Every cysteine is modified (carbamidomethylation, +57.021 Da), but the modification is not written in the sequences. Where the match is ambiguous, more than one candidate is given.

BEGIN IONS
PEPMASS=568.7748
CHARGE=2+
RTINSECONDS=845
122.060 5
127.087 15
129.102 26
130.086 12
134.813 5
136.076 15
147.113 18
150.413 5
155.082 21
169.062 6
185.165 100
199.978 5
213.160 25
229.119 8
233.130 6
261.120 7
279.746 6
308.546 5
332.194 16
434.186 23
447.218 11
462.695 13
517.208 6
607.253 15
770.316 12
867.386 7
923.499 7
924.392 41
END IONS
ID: LVGPYCDGQK [99%]
Modifications: only the fixed ones; Elemental formula: C49H77N13O16S; Precursor error: +1.6 ppm; Intensity explained: 83%; Bond coverage: 7 of 9; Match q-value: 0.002; Organism: Anncaliia algerae; Order not fixed by the main ion series: L1-V2, G8-Q9
Ions assigned: a2+ at 185.165 | y8+ at 924.392 | y1-H2O+ at 129.102 | b2+ at 213.160 | y7++ at 434.186 | internal GP at 155.082 | y1+ at 147.113 | y3+ at 332.194 | y5+ at 607.253 | immonium Y at 136.076 | internal GP-CO at 127.087 | y8++ at 462.695 | y1-NH3+ at 130.086 | y6+ at 770.316 | y4+ at 447.218

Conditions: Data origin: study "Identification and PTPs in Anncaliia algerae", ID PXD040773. Material from Anncaliia algerae was analysed. For digestion, trypsin was used. For these measurements the instrument was Q Exactive HF and fragmentation was done by HCD.